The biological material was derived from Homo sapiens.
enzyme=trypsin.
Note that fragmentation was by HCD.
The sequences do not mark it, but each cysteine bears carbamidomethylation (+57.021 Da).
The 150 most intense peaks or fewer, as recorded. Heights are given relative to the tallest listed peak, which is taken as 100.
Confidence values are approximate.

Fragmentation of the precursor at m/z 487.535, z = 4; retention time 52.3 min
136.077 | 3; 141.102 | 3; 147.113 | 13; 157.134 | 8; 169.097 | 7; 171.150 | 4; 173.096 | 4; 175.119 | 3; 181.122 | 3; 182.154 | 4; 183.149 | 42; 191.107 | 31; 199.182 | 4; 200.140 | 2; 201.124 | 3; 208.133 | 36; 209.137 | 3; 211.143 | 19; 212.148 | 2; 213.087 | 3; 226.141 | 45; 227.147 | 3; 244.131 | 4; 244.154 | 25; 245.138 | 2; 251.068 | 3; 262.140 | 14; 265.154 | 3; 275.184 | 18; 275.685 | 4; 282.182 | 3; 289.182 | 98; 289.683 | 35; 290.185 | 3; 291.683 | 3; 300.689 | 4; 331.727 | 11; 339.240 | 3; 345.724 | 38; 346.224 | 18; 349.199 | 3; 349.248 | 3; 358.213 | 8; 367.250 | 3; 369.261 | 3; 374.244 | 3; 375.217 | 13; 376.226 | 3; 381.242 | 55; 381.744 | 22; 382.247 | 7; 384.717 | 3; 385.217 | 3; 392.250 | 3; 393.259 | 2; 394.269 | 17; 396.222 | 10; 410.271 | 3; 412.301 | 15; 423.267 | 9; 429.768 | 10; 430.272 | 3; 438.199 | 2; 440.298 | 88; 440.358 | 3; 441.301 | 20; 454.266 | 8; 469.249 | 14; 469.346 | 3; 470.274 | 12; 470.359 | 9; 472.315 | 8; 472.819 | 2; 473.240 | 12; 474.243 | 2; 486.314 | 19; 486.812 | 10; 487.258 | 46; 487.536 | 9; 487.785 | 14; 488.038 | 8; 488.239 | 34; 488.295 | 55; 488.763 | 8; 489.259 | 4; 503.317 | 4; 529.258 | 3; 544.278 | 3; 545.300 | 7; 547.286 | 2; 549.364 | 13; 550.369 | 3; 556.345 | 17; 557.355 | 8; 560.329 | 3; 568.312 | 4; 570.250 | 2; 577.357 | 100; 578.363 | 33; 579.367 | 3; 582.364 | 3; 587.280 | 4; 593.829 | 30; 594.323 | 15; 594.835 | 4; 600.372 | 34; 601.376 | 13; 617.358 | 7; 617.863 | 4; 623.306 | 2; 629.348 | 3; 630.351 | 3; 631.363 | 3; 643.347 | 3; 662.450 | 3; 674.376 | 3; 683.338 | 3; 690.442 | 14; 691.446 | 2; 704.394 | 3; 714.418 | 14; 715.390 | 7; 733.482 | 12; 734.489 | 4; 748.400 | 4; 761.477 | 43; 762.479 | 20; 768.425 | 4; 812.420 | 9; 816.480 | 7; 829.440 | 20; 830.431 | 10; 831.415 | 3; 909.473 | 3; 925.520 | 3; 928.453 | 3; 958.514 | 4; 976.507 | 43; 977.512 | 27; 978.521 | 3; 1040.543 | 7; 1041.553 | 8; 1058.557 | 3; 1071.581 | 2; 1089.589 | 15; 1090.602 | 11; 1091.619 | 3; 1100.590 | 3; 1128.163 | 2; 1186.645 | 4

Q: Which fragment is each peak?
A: 147.113 = y1; 262.140 = y2; 503.317 = y4; 600.372 = y5; 300.689 = y5²⁺; 714.418 = y6; 829.440 = y7; 976.507 = y8; 1089.589 = y9; 545.300 = y9²⁺; 1186.645 = y10; 593.829 = y10²⁺; 396.222 = y10³⁺; 629.348 = y11²⁺; 369.261 = b3; 440.298 = b4; 577.357 = b5; 289.182 = b5²⁺; 690.442 = b6; 345.724 = b6²⁺; 761.477 = b7; 381.242 = b7²⁺; 429.768 = b8²⁺; 617.358 = b11²⁺; 674.376 = b12²⁺; 244.131 = y2-H2O; 582.364 = y5-H2O; 291.683 = y5-H2O²⁺; 349.199 = y6-NH3²⁺; 812.420 = y7-NH3; 1071.581 = y9-H2O; 423.267 = b4-NH3; 560.329 = b5-NH3; 412.301 = a4; 549.364 = a5; 662.450 = a6; 733.482 = a7; 487.536 = prec⁴⁺; 141.102 = int(AP-CO); 169.097 = int(AP); 183.149 = int(PL-CO); 211.143 = int(PL); 282.182 = int(LAP); 339.240 = int(PKL); 358.213 = int(PLF); 454.266 = int(PKLD); 473.240 = int(PLFD); 587.280 = int(PLFDN); 212.148 = int(PL) M+1; 289.683 = b5²⁺ M+1; 290.185 = b5²⁺ M+2; 346.224 = b6²⁺ M+1; 381.744 = b7²⁺ M+1; 382.247 = b7²⁺ M+2; 430.272 = b8²⁺ M+1; 441.301 = b4 M+1; 474.243 = int(PLFD) M+1; 487.785 = prec⁴⁺ M+1; 488.038 = prec⁴⁺ M+2; 550.369 = a5 M+1; 578.363 = b5 M+1; 579.367 = b5 M+2; 601.376 = y5 M+1; 617.863 = b11²⁺ M+1; 691.446 = b6 M+1; 734.489 = a7 M+1; 762.479 = b7 M+1; 977.512 = y8 M+1; 978.521 = y8 M+2; 1090.602 = y9 M+1

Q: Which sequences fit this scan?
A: RVLAHLAPLFDNPKLDK, 99%

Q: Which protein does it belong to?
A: Integrator complex subunit 3 (INTS3, Q68E01), residues 468 to 484.